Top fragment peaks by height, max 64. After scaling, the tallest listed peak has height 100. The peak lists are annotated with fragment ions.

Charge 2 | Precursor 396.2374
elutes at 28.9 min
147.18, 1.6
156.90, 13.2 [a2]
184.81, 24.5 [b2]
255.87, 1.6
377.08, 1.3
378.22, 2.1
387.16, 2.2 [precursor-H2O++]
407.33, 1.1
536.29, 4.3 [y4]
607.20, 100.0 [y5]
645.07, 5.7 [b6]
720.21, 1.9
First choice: ALAEFIK (98%)
Modified residues: none
Mass error: +1.7 ppm
Intensity explained: 94%
Bonds covered: 3 of 6
From protein: Threonine--tRNA ligase (thrS, A0A2T5IQX5)
Organism: Trichococcus patagoniensis
Observed mass: 790.460 Da
Residues the ladder does not order: A1-L2, E4-I6

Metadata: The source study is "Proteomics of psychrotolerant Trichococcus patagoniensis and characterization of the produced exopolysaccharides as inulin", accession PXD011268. This sample is of Trichococcus patagoniensis origin. Experimental condition: strain: DSM 18806T; material: cells; treatment: growth at 30 °C; extract: French press lysate, in-gel tryptic digest; fraction: gel slice a. The digestion used trypsin. Precursors were fragmented using CID; instrument: LTQ Orbitrap. Fragment masses are of low resolution, good to about 0.5 m/z.